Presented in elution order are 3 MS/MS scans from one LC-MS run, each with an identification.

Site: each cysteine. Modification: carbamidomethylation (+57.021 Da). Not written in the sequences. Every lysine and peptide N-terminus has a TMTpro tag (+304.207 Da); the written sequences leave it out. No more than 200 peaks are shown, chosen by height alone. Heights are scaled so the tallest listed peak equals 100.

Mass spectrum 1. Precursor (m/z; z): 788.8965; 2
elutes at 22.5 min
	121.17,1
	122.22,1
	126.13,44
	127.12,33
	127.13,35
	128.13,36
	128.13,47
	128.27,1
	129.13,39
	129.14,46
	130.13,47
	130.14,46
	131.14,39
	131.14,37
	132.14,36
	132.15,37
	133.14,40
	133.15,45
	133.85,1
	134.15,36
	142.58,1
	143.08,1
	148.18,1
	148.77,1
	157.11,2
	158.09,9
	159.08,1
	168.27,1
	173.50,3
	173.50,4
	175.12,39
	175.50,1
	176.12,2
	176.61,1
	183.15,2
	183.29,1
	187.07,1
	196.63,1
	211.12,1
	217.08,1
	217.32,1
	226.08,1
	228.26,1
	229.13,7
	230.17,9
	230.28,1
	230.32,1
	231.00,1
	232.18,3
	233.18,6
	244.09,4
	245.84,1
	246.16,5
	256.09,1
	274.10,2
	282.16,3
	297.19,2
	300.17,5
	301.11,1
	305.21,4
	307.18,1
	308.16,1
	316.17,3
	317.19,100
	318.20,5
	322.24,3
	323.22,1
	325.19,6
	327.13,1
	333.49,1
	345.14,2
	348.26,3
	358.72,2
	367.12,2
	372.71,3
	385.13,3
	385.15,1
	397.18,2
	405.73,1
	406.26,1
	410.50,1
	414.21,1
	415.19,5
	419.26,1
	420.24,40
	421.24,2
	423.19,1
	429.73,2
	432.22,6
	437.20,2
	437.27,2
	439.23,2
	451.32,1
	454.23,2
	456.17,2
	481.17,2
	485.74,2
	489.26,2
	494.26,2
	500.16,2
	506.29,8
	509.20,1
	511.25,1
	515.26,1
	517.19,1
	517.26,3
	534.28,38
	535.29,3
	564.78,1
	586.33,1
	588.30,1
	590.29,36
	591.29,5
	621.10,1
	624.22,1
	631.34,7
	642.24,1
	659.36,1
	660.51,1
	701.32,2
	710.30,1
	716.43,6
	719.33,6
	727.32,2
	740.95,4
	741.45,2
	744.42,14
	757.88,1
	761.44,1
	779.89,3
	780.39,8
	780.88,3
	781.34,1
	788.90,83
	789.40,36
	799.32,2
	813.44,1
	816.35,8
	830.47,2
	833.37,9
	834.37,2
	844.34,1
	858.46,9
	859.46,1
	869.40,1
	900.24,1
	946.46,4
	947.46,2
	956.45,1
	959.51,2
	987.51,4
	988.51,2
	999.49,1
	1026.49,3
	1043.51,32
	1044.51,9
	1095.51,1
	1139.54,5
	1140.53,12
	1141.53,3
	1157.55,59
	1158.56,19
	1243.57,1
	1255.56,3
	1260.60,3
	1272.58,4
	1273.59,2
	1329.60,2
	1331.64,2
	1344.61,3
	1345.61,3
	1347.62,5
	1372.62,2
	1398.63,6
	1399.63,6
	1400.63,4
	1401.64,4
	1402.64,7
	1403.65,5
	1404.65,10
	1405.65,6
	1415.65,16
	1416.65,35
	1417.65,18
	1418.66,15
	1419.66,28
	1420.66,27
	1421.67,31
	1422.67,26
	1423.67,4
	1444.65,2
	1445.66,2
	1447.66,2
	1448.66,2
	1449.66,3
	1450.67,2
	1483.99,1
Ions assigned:
317.19	y3
788.90	precursor^2
1157.55	y11
128.13	reporter ion
130.13	reporter ion
129.14	reporter ion
130.14	reporter ion
133.15	reporter ion
126.13	reporter ion
133.14	reporter ion
420.24	b1
175.12	y1
131.14	reporter ion
129.13	reporter ion
534.28	b2
132.15	reporter ion
131.14	reporter ion
128.13	reporter ion
132.14	reporter ion
789.40	precursor^2 13C
134.15	reporter ion
590.29	y6
127.13	reporter ion
127.12	reporter ion
1043.51	y10
1158.56	y11 13C
744.42	b4
1140.53	y11-17
1044.51	y10 13C
158.09	y1-17
858.46	b5
833.37	y8
506.29	a2
816.35	y8-17
780.39	precursor-17^2
229.13	y2-17
631.34	b3
325.19	NPL internal
432.22	y4
719.33	y7
716.43	a4
246.16	y2
318.20	y3 13C
591.29	y6 13C
1139.54	y11-18
415.19	y4-17
300.17	y3-17
305.21	tag ion
987.51	b6
946.46	y9
244.09	NE internal
1141.53	y11-17 13C
1260.60	b9
780.88	precursor-17^2 13C
535.29	b2 13C
779.89	precursor-18^2
1026.49	y10-17
517.26	b2-17
421.24	b1 13C
454.23	PLNE internal
988.51	b6 13C
274.10	GTD internal
1331.64	b10
176.12	y1 13C
830.47	a5
701.32	y7-18
157.11	y1-18
345.14	GTDA internal
947.46	y9 13C
439.23	NPLN internal
959.51	a6
834.37	y8 13C
1243.57	b9-17
256.09	GTD-18 internal
414.21	y4-18
859.46	b5 13C
159.08	GT internal
515.26	y5-18
226.08	NE-18 internal
301.11	NEG internal
187.07	EG internal
511.25	PLNEG internal
217.08	TD internal
143.08	AA internal
Possible peptides:
1. DNPLNEGTDAAR (99%)
PTMs: only the fixed ones
Precursor error: -1.8 ppm
Intensity explained: 76%
Protein: Synaptogyrin-1 (Syngr1, Q62876)

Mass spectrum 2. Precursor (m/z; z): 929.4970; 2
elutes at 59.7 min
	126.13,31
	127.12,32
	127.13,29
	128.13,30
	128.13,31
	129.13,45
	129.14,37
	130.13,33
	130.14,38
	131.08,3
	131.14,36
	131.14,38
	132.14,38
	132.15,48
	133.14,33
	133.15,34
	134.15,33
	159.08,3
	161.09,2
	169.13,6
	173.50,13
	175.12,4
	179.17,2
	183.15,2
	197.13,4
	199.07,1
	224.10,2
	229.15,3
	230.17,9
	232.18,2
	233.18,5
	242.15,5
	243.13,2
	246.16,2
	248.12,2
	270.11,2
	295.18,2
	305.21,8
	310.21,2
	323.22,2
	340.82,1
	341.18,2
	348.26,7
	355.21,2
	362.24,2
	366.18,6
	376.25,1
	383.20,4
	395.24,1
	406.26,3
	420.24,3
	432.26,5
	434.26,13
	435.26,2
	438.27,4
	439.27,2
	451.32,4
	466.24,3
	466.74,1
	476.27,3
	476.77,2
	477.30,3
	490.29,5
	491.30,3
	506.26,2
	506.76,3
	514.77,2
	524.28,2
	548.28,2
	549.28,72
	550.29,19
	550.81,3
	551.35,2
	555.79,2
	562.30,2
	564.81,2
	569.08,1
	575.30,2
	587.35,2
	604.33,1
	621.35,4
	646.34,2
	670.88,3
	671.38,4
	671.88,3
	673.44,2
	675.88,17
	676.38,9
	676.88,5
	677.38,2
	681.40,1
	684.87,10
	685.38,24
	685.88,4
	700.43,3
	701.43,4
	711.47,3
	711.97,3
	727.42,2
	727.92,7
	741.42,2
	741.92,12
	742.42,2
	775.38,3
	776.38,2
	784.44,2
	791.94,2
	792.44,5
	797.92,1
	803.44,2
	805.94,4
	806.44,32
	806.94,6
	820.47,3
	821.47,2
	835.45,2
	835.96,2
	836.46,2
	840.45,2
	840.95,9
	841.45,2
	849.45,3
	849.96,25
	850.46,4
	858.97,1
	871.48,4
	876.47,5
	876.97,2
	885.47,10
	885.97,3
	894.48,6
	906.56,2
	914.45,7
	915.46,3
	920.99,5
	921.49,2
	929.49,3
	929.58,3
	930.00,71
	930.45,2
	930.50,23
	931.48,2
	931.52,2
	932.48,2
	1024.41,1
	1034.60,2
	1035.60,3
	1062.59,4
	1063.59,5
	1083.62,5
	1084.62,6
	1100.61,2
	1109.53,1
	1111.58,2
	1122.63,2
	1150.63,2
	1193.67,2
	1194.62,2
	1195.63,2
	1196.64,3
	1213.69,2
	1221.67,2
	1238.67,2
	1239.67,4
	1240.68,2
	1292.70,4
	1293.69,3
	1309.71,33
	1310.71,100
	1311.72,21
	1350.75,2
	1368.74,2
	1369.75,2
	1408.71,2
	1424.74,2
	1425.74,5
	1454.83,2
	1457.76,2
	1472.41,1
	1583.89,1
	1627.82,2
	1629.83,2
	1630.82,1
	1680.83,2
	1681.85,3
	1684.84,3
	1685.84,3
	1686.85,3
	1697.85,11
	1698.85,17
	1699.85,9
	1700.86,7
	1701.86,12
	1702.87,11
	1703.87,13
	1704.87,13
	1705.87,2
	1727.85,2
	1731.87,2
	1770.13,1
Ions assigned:
549.28	b2
132.15	reporter ion
129.13	reporter ion
131.14	reporter ion
130.14	reporter ion
132.14	reporter ion
129.14	reporter ion
131.14	reporter ion
133.15	reporter ion
133.14	reporter ion
130.13	reporter ion
1309.71	y12
134.15	reporter ion
127.12	reporter ion
128.13	reporter ion
126.13	reporter ion
128.13	reporter ion
127.13	reporter ion
550.29	b2 13C
434.26	b1
684.87	b9^2
305.21	tag ion
914.45	b5-17
1084.62	y10 13C
920.99	precursor-17^2
1083.62	y10
876.47	b13-17^2
805.94	b11^2
438.27	PVLQ internal
383.20	PER internal
915.46	b5-17 13C
929.49	precursor^2
849.45	b12^2
775.38	b4
1196.64	y11-17 13C
406.26	a1
1369.75	b9 13C
921.49	precursor-17^2 13C
932.48	b5 13C
776.38	b4 13C
310.21	PVL internal
1368.74	b9
555.79	b7-17^2
248.12	y3
161.09	y2
931.48	b5
1195.63	y11-17
840.45	b12-18^2
435.26	b1 13C
439.27	PVLQ internal 13C
741.42	b10^2
1424.74	y13
551.35	PVLQI internal
876.97	b13-17^2 13C
646.34	b3
Possible peptides:
1. EDPERPVLQIESAA (90%)
PTMs: only the fixed ones
Precursor error: -0.5 ppm
Intensity explained: 51%
Protein: Caveolae-associated protein 3 (Cavin3, Q9Z1H9)

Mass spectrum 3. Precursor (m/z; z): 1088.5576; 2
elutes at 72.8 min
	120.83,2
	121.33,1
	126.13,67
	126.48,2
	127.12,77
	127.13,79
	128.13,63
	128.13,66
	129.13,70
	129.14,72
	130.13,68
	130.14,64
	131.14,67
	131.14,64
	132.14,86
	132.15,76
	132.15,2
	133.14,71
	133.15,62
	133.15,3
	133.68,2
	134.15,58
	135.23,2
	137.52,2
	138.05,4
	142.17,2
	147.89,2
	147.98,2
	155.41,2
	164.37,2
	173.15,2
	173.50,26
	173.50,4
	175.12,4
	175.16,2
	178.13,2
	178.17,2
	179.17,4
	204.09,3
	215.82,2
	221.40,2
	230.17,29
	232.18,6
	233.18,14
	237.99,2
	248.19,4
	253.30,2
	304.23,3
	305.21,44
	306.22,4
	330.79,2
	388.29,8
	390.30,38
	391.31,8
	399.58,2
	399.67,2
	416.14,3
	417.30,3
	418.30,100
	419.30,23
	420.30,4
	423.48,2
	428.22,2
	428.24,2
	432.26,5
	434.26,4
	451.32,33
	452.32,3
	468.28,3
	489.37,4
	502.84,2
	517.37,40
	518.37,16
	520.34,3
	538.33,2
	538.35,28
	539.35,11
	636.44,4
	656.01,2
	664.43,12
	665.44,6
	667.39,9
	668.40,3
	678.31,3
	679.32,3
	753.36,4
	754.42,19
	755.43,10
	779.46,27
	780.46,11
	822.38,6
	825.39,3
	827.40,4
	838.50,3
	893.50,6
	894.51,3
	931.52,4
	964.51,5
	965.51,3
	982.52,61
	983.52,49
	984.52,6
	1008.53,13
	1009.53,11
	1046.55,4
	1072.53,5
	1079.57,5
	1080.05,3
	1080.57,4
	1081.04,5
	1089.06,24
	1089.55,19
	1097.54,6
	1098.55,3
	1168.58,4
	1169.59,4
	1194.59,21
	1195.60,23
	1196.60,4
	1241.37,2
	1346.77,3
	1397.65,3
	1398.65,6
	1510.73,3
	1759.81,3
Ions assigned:
418.30	b1
132.14	reporter ion
127.13	reporter ion
127.12	reporter ion
132.15	reporter ion
129.14	reporter ion
133.14	reporter ion
129.13	reporter ion
130.13	reporter ion
126.13	reporter ion
131.14	reporter ion
128.13	reporter ion
130.14	reporter ion
131.14	reporter ion
128.13	reporter ion
133.15	reporter ion
982.52	y6
134.15	reporter ion
983.52	y6 13C
305.21	tag ion
517.37	b2
390.30	a1
451.32	y1
538.35	y2
779.46	b4
1195.60	b8 13C
419.30	b1 13C
1194.59	b8
754.42	y4
518.37	b2 13C
1008.53	b6
664.43	b3
1009.53	b6 13C
780.46	b4 13C
539.35	y2 13C
755.43	y4 13C
667.39	y3
391.31	a1 13C
984.52	y6 13C2
893.50	b5
665.44	b3 13C
1097.54	y7
1079.57	b7
964.51	y6-18
1169.59	y8 13C
636.44	a3
489.37	a2
306.22	tag ion 13C
1168.58	y8
1196.60	b8 13C2
420.30	b1 13C2
133.15	reporter ion
965.51	y6-18 13C
452.32	y1 13C
1098.55	y7 13C
668.40	y3 13C
1080.05	precursor-17^2
894.51	b5 13C
416.14	DNDA internal
1397.65	y10
520.34	y2-18
132.15	reporter ion
Possible peptides:
1. IVFDNDADPMSESK (99%)
PTMs: only the fixed ones
Precursor error: -0.4 ppm
Intensity explained: 86%
Protein: Integrin subunit alpha 6 (Itga6, A0ABK0LL92)

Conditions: The sample derives from Rattus norvegicus. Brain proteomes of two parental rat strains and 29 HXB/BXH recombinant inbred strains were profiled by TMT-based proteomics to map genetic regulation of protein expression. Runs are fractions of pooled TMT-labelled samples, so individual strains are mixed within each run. Recorded for this sample: material: whole brain. Digested with trypsin. Instrument and fragmentation method: Orbitrap Fusion, HCD.